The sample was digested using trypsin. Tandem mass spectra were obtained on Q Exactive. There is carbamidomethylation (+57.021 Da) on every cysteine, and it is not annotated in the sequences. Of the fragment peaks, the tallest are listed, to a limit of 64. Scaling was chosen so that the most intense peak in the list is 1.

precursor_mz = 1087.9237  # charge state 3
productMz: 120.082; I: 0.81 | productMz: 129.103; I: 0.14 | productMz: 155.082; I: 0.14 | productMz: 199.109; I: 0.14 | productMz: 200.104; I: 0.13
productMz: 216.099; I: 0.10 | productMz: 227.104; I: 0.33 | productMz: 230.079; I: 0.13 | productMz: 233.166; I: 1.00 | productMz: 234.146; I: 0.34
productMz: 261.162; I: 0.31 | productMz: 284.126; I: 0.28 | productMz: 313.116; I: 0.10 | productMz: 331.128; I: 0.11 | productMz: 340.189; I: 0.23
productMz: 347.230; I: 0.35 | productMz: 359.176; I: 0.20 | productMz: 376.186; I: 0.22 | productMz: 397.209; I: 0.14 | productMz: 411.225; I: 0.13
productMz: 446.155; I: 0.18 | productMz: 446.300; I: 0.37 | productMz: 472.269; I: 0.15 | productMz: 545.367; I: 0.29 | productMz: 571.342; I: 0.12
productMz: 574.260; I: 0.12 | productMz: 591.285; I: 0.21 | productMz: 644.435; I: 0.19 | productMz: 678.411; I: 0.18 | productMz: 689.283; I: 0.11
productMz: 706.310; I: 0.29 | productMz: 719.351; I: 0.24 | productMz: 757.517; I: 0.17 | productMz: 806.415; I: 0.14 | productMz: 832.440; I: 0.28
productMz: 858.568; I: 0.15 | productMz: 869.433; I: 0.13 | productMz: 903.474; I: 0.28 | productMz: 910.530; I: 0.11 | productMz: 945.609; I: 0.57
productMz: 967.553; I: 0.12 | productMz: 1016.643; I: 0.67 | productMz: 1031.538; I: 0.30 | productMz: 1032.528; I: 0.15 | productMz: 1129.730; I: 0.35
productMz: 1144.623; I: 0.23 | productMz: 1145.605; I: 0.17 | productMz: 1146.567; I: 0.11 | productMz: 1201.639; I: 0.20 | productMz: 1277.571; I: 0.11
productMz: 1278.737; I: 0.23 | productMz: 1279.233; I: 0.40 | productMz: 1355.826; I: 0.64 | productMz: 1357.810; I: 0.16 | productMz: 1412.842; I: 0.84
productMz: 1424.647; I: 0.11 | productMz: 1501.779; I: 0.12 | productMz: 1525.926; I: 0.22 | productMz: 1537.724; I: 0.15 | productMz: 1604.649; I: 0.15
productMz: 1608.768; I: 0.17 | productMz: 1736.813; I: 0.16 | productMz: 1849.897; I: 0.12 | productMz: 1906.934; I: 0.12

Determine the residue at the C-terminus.
Lysine, K.

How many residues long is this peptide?
31 residues in total.

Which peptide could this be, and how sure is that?
FIDNTDPAGIDHQIAQLGPELASTLVVVISK [99%]

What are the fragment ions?
120.082 is immonium F, 129.103 is y1-H2O, 155.082 is GP internal, 199.109 is PE-CO internal, 200.104 is AQ internal, 216.099 is NT internal, 227.104 is PE internal, 230.079 is DN internal, 233.166 is a2, 234.146 is y2, 261.162 is b2, 284.126 is DPA internal, 313.116 is DNT-H2O internal, 331.128 is DNT internal, 340.189 is PEL internal, 347.230 is y3, 376.186 is b3, 397.209 is LGPE internal, 411.225 is PELA internal, 446.155 is DNTD internal, 446.300 is y4, 545.367 is y5, 574.260 is b5-NH3, 591.285 is b5, 644.435 is y6, 678.411 is y13++, 689.283 is b6-NH3, 706.310 is b6, 757.517 is y7, 858.568 is y8, 910.530 is y18-H2O++, 945.609 is y9, 1016.643 is y10, 1129.730 is y11, 1278.737 is y25++, 1279.233 is y25++ iso1, 1355.826 is y13, 1412.842 is y14, 1424.647 is b13, 1525.926 is y15, 1537.724 is b14, 1608.768 is b15, 1736.813 is b16, 1849.897 is b17, 1906.934 is b18

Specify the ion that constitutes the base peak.
That peak, m/z 233.166, is a2: the first 2 residues (FI), charge 1+, minus CO.